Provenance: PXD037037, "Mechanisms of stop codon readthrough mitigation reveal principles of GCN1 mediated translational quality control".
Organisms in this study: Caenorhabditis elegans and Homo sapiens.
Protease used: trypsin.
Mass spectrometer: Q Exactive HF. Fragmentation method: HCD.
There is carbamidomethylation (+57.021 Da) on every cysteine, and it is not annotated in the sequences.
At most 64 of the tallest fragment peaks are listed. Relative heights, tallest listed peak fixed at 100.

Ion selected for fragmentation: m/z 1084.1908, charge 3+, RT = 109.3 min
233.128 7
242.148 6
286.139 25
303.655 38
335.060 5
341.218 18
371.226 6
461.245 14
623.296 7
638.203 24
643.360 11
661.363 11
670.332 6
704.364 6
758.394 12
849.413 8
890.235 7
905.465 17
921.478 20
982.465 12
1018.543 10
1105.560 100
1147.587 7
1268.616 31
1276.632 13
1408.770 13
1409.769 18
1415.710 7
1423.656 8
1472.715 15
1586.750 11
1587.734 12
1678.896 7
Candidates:
1. LAGM[Oxidation]TLTYDPTTAAIQNGFYPSPYSIATNR, fairly confident
Molecular formula: C145H220N36O47S
Theoretical neutral mass: 3249.5652 Da
Mass error: -4.5 ppm
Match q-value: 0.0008
Taxon: Homo sapiens
Neutral mass: 3249.551 Da
Order taken from the database: L1-G3, M4-T7, Y8-D9, P10-A14, I15-Q16, P21-S22, P23-Y24, S25-I26, A27-R30
Annotated peaks:
mz,ion
461.25,y4
661.36,y6
921.48,y8
1105.56,y10
1268.62,y11
1415.71,y12
1472.72,y13
1586.75,y14
242.15,b3
704.36,b7
982.47,b9
1423.66,b14
643.36,y6-18
905.47,y16-18(2+)
849.41,b8-18